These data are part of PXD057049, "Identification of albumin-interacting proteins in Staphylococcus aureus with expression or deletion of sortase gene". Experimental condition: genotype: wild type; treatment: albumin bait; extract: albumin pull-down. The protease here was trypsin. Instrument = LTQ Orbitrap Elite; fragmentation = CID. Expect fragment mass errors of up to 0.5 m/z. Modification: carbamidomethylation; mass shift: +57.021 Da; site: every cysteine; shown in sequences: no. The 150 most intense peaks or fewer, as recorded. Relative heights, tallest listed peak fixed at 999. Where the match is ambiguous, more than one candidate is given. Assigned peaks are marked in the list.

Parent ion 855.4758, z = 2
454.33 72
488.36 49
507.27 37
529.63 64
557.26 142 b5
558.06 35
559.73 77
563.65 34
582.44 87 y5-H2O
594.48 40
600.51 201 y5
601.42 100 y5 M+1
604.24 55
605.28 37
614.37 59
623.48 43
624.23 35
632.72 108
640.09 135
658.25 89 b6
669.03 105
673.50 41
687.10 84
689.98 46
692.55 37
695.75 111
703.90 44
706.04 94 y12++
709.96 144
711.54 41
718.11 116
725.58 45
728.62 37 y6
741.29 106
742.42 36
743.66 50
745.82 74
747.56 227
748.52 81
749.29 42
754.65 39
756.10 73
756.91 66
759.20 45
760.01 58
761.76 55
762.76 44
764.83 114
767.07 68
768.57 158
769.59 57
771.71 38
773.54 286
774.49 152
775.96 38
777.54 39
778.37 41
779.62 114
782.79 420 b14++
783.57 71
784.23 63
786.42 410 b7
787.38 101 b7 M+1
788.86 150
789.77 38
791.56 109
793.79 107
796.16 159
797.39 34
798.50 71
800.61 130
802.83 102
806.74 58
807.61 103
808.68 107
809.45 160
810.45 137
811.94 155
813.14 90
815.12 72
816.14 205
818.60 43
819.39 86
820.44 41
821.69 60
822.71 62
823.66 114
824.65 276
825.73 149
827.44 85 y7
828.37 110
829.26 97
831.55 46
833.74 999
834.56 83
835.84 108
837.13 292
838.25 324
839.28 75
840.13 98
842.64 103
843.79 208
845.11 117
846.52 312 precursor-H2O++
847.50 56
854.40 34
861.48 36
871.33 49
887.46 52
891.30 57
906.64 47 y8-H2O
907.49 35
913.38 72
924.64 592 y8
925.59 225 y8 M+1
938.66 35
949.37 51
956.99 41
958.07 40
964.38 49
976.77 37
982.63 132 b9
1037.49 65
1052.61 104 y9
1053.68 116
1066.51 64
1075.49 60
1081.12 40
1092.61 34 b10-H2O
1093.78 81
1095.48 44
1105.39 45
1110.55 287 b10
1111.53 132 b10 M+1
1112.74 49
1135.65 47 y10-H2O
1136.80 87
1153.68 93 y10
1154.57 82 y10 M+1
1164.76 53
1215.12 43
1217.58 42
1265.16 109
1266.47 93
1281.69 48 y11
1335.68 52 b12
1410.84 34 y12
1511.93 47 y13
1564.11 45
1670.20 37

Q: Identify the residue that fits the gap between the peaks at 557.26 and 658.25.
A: The gap amounts to 100.99; the matching residue is threonine (T) at residue mass 101.05.

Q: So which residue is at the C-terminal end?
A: K (lysine).

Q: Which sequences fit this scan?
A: TPTEQTKPVQPKVEK (confident)

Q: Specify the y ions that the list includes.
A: y5, y6, y7, y8, y9, y10, y11, y12 and y13.